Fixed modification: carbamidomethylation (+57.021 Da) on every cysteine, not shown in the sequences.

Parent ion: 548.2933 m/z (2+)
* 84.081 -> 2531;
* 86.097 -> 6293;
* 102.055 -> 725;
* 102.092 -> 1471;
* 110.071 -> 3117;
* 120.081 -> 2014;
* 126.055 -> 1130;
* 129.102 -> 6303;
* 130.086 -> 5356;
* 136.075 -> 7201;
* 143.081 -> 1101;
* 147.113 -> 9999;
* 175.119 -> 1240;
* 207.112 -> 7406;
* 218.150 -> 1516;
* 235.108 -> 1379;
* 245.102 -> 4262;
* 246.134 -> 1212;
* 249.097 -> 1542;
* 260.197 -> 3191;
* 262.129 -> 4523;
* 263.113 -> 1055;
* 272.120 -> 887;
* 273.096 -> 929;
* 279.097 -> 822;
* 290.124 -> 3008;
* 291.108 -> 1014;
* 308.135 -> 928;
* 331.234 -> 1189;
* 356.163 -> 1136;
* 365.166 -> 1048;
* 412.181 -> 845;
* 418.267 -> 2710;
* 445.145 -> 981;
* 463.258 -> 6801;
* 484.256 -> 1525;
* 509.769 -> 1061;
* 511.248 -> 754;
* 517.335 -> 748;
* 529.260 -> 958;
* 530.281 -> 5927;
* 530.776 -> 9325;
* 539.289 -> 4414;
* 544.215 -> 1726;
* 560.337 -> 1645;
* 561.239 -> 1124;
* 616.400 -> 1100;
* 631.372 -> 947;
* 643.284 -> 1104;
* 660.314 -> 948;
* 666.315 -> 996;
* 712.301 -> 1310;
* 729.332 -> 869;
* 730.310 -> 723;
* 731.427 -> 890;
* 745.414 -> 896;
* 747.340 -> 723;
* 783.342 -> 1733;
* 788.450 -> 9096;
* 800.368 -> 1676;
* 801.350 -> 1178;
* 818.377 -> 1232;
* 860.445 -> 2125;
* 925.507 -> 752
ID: (ac)-QHGDVVSAIK - 70%
Peak identities:
* 84.081 = Imm-K-NH3
* 86.097 = Imm-L/I
* 110.071 = Imm-H
* 129.102 = y_1-H2O
* 130.086 = y_1-NH3
* 143.081 = a_1
* 147.113 = y_1
* 260.197 = y_2
* 290.124 = b_2-H2O
* 291.108 = b_2-NH3
* 308.135 = b_2
* 331.234 = y_3
* 418.267 = y_4
* 463.258 = y_9 2+
* 517.335 = y_5
* 539.289 = parent-H2O 2+
* 561.239 = b_5-H2O
* 616.400 = y_6
* 660.314 = b_6-H2O
* 731.427 = y_7
* 747.340 = b_7-H2O
* 788.450 = y_8
* 818.377 = b_8-H2O
* 925.507 = y_9

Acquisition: Species sampled: Mus musculus. Sample details: strain: C57BL/6; material: jejunum enterocytes. The proteins underwent trypsin digestion. Fragmentation by HCD.